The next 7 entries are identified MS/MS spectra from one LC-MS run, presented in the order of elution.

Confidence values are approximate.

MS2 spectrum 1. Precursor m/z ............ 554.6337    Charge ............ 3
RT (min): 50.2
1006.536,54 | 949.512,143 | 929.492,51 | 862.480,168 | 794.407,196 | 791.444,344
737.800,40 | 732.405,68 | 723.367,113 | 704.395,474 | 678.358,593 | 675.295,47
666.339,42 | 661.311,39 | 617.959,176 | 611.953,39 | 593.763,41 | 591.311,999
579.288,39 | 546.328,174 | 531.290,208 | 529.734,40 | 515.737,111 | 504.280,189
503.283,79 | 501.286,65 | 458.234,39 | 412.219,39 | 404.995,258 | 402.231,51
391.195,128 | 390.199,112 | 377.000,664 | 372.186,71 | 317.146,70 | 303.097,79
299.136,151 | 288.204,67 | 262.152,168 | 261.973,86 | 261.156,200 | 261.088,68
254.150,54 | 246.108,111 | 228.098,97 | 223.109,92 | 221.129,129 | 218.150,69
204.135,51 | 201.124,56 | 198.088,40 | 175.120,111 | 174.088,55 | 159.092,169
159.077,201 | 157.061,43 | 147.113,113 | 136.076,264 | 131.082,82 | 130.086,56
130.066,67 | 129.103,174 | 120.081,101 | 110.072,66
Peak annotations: 546.328 = y6 | 129.103 = y1-H2O | 159.092 = imm. W | 147.113 = y1 | 218.150 = y2 | 732.405 = y7 | 501.286 = b4 | 130.086 = y1-NH3 | 201.124 = y2-NH3 | 929.492 = b9
Ranking:
- KVC[Carbamidomethyl]IIGSGNWGSAIAK selected as M+1 (high, 85%)
Matched intensity: 11%

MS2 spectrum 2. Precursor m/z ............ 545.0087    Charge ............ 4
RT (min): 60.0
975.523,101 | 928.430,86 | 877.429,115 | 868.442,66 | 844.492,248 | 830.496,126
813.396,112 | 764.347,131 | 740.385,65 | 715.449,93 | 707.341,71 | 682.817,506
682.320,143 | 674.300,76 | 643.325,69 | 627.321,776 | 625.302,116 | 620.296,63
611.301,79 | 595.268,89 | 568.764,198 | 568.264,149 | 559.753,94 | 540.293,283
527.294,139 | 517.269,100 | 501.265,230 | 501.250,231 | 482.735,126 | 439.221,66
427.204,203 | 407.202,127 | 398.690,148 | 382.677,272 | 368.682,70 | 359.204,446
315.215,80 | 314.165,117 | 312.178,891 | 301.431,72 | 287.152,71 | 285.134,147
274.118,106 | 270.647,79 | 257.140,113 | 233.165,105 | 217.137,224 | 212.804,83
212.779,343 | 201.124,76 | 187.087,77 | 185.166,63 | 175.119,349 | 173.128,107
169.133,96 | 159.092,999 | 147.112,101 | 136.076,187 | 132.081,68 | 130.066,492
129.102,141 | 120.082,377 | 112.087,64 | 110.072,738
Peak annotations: 159.092 = imm. W | 312.178 = y2 | 627.321 = y5 | 110.072 = imm. H | 682.817 = b12^2 | 120.082 = imm. F | 175.119 = y1 | 540.293 = y4 | 382.677 = b6^2 | 427.204 = y3 | 568.764 = b10^2 | 398.690 = y6-NH3^2 | 285.134 = b2 | 764.347 = b6 | 407.202 = y6^2 | 482.735 = b8^2 | 314.165 = y5^2 | 625.302 = b11^2 | 877.429 = b7 | 257.140 = a2 | 813.396 = y6 | 173.128 = int LS-CO | 274.118 = int WS | 559.753 = b10-H2O^2 | 928.430 = y7 | 270.647 = y4^2 | 674.300 = b12-NH3^2 | 201.124 = int LS | 707.341 = y12^2 | 439.221 = b7^2 | 112.087 = imm. R-NH3
Ranking:
- HFDQVHLSN[Deamidated]GLDWSLDHR (high, 90%)
Matched intensity: 62%

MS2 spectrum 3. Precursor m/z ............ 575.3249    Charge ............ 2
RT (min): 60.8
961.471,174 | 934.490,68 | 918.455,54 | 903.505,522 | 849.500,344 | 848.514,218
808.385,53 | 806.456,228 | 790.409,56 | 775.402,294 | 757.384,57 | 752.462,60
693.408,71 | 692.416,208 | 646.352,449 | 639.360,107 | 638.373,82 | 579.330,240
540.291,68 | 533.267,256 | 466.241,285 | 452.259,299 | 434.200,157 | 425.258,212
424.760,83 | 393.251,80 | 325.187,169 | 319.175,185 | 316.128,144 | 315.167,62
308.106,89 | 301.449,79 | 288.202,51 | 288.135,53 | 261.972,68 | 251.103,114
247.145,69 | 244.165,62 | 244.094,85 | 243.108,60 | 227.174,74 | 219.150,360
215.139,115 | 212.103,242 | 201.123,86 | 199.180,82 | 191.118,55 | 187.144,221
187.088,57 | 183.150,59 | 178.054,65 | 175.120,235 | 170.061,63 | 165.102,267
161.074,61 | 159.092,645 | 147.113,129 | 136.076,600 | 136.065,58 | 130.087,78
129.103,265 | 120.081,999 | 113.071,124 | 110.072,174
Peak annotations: 120.081 = imm. F | 136.076 = imm. Y | 903.505 = y8 | 219.150 = a2 | 452.259 = y8^2 | 466.241 = y4 | 579.330 = y5 | 175.120 = y1 | 806.456 = y7 | 692.416 = y6 | 325.187 = int PNL | 247.145 = b2
Ranking:
- FVPNLIGYAR (very high, 99%)
Matched intensity: 38%
Specificity: one end was not made by the enzyme

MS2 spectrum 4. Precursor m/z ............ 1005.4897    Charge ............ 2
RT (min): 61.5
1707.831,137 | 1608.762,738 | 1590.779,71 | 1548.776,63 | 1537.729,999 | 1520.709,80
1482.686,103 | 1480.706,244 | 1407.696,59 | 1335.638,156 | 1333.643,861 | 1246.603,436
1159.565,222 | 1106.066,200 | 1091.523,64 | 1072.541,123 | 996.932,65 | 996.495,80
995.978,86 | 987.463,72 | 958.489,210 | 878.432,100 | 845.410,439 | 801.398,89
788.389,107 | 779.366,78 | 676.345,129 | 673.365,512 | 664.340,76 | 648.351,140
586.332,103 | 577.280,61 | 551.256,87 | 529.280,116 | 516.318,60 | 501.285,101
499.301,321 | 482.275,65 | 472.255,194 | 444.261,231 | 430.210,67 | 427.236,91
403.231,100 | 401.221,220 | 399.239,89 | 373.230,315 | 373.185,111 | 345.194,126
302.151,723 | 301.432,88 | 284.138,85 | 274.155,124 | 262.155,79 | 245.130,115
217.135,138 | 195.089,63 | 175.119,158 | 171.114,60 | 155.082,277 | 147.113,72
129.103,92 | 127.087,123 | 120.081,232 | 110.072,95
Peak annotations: 1537.729 = y15 | 1333.643 = y13 | 1608.762 = y16 | 302.151 = b3 | 673.365 = y6 | 845.410 = y8 | 1246.603 = y12 | 499.301 = y4 | 155.082 = b2 | 1480.706 = y14 | 120.081 = imm. F | 444.261 = a5 | 1159.565 = y11 | 401.221 = b4 | 958.489 = y9 | 472.255 = b5 | 175.119 = y1 | 648.351 = a7 | 217.135 = int PF-CO | 1707.831 = y17 | 676.345 = b7 | 274.155 = a3 | 127.087 = a2 | 1072.541 = y10 | 529.280 = b6 | 245.130 = int PF | 788.389 = y7 | 586.332 = y5 | 501.285 = a6 | 995.978 = prec-H2O^2 | 284.138 = b3-H2O | 1520.709 = y15-NH3 | 482.275 = y4-NH3 | 171.114 = int VA
Ranking:
- GPFVAGFSSSNLGDSSPNIR selected as M+1 (very high, 99%)
Matched intensity: 75%

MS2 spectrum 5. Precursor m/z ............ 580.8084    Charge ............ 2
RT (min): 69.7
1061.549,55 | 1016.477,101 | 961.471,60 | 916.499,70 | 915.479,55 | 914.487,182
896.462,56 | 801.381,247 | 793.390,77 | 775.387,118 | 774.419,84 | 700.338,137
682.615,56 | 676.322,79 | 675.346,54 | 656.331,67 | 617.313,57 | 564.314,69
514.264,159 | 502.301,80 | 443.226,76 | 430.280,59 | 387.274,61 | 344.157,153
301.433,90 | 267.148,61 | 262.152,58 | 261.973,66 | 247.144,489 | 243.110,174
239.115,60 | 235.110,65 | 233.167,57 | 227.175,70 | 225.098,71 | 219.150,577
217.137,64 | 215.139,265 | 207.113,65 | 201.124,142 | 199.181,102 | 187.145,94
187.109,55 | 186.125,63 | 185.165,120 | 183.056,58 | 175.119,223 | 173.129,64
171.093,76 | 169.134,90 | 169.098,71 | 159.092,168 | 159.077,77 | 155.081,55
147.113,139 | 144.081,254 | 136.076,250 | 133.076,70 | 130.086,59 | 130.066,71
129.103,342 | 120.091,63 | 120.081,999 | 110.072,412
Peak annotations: 120.081 = imm. F | 219.150 = a2 | 247.144 = b2 | 110.072 = imm. H | 215.139 = int LT | 243.110 = y2 | 159.092 = imm. W | 514.264 = y5 | 344.157 = y3 | 201.124 = int VT | 700.338 = y6 | 187.145 = int LT-CO | 443.226 = y4 | 225.098 = y2-H2O | 173.129 = int VT-CO | 239.115 = int TH | 896.462 = y8-H2O | 1061.549 = y9
Ranking:
- VFLTWAVTHS (very high, 99%)
Matched intensity: 48%
Specificity: one end was not made by the enzyme

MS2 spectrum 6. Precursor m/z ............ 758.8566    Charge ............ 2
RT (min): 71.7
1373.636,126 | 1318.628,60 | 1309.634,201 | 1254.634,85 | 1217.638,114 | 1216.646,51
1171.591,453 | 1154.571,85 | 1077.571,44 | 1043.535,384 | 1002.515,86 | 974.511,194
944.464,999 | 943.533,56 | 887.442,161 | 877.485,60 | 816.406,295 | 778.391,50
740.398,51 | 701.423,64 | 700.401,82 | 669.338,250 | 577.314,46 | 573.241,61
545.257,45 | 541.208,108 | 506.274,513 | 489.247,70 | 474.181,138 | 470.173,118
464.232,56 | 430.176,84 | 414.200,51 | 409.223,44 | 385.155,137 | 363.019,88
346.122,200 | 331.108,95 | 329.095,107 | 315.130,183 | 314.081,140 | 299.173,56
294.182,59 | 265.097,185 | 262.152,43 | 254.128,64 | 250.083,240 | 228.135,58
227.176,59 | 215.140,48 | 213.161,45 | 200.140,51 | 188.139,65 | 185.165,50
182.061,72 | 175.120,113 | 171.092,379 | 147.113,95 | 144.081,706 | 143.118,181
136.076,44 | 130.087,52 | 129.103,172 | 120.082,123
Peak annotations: 944.464 = y8 | 506.274 = y4 | 1171.591 = y10 | 1043.535 = y9 | 816.406 = y6 | 669.338 = y5 | 346.122 = b2 | 887.442 = y7 | 474.181 = b3 | 120.082 = imm. F | 175.120 = y1 | 1154.571 = y10-NH3 | 489.247 = y4-NH3 | 228.135 = int QV | 200.140 = int QV-CO | 409.223 = y3 | 136.076 = imm. Y | 262.152 = y2
Ranking:
- [Formyl]-WMQVGAFYPFSR (high, 85%)
Matched intensity: 44%

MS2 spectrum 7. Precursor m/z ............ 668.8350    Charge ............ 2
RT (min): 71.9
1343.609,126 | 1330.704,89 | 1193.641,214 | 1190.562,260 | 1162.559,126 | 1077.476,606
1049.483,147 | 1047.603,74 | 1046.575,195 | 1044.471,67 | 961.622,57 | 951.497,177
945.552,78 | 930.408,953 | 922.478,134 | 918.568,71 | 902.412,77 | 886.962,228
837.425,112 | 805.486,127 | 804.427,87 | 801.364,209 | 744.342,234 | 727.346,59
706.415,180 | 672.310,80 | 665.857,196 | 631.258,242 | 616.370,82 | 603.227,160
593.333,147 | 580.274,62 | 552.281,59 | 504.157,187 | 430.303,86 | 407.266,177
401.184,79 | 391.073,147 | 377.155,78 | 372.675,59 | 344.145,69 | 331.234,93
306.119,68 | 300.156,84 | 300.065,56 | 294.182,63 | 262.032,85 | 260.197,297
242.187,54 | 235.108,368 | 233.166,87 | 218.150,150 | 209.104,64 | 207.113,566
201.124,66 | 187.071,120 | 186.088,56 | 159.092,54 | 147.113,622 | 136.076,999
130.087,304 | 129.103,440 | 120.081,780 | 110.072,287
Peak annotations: 930.408 = b8 | 120.081 = imm. F | 147.113 = y1 | 1077.476 = b9 | 129.103 = y1-H2O | 130.087 = y1-NH3 | 260.197 = y2 | 1190.562 = b10 | 631.258 = b5 | 744.342 = b6 | 801.364 = b7 | 706.415 = y6 | 407.266 = y3 | 1049.483 = a9 | 593.333 = y5 | 805.486 = y7 | 1162.559 = a10 | 187.071 = int GE | 300.156 = int LGE | 902.412 = a8 | 918.568 = y8 | 242.187 = y2-H2O
Ranking:
- M[Oxidation]C[Carbamidomethyl]E[Dehydrated]LVLGEFLK (high, 90%)
Matched intensity: 51%

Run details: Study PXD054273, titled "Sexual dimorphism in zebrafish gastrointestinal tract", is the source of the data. The sample was prepared from Danio rerio. Conditions of this sample: material: gastrointestinal tract. The protease used was trypsin. MS/MS on Q Exactive HF, fragmentation by HCD.